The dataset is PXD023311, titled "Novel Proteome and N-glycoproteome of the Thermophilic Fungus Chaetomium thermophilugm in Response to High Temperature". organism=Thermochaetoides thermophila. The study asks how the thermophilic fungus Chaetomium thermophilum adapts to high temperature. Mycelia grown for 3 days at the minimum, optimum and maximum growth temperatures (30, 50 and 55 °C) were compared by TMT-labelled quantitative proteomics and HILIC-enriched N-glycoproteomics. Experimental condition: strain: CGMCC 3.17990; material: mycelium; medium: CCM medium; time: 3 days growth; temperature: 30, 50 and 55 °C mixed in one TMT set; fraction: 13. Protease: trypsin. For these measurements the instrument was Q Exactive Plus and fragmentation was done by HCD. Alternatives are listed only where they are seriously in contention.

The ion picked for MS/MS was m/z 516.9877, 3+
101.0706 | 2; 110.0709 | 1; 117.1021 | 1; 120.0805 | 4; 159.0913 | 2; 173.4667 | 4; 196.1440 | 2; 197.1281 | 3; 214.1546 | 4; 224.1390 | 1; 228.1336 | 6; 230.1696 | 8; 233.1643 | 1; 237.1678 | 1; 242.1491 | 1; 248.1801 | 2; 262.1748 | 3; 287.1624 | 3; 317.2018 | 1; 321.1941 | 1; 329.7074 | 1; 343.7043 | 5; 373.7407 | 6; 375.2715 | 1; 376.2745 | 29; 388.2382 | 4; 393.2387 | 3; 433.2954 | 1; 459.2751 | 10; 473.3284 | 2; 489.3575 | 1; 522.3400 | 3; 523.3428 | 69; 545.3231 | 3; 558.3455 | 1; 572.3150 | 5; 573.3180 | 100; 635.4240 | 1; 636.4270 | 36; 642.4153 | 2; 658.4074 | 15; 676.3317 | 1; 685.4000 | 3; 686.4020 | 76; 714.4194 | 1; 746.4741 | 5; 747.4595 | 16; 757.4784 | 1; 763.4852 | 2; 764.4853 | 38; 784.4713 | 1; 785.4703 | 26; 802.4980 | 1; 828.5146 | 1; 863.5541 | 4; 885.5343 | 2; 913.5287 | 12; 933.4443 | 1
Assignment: [+229.1629]-SAANIVQIFK[+229.1629] - 99%
Modifications: a TMT 6/10/11-plex tag on the N-terminus and a TMT 6/10/11-plex tag on K10 | Bonds covered: 9 of 9 | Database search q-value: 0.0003
Fragment matches: Q immonium (101.0706), F immonium (120.0805), int(QI-CO) (214.1546), int(NI) (228.1336), cleaved tag (230.1696), int(QI) (242.1491), y2++ (262.1748), b1 (317.2018), y1 (376.2745), b2 (388.2382), b3 (459.2751), y2 (523.3428), a4 (545.3231), b4 (573.3180), y3 (636.4270), a5 (658.4074), b5 (686.4020), y4-H2O (746.4741), y4-NH3 (747.4595), a6 (757.4784), y4 (764.4853), b6 (785.4703), y5 (863.5541), a7 (885.5343), b7 (913.5287)